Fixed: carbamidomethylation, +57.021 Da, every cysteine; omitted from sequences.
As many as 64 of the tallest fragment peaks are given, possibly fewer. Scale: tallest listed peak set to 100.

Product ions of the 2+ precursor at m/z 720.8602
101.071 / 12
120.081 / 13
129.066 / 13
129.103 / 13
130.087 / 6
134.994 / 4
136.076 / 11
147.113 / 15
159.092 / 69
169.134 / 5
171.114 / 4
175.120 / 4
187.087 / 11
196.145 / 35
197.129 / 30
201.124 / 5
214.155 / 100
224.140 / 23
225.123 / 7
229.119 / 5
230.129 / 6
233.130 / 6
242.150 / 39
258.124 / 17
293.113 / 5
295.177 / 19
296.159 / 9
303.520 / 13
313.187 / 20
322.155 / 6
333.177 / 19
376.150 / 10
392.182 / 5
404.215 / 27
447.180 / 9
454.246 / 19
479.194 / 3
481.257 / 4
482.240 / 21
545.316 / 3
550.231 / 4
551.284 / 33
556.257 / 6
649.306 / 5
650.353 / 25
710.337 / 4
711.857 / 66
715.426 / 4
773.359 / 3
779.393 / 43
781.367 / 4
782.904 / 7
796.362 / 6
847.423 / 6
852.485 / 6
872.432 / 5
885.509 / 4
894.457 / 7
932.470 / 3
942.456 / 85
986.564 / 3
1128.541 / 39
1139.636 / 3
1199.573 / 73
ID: QIAWYEVFAGEK, 99%
PTMs: none; Theoretical neutral mass: 1439.7085 Da; Mass error: -1.9 ppm; Matched intensity: 80%; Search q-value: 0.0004; Precursor neutral mass: 1439.706 Da; Stretches of unproven order: Q1-I2, G10-E11
Ion assignments: a2 = 214.155, y8 = 942.456, y10 = 1199.573, imm. W = 159.092, precursor-H2O^2 = 711.857, y7 = 779.393, y9 = 1128.541, b2 = 242.150, y5 = 551.284, y4 = 404.215, y6 = 650.353, b2-H2O = 224.140, b4-NH3 = 482.240, b3 = 313.187, b3-H2O = 295.177, y3 = 333.177, int AW = 258.124, y1 = 147.113, imm. F = 120.081, int AG = 129.066, y1-H2O = 129.103, a1 = 101.071, imm. Y = 136.076, b3-NH3 = 296.159, b2-NH3 = 225.123, y1-NH3 = 130.087, y9-NH3^2 = 556.257, int AW-CO = 230.129, b7-H2O = 872.432, int YEV = 392.182, int YE = 293.113, int EV-CO = 201.124, int EV = 229.119, b4-H2O = 481.257, int AWYE = 550.231, int WYE = 479.194, b6-H2O = 773.359

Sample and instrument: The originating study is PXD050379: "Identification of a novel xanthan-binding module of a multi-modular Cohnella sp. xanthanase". The sample was taken from Cohnella sp. Recorded for this sample: strain: 56 VKM B-36720; genome: JAZDQE000000000; material: culture supernatant (secretome); extract: in-gel tryptic digest. Digestion enzyme: trypsin. MS2 spectra: HCD, acquired on Q Exactive HF.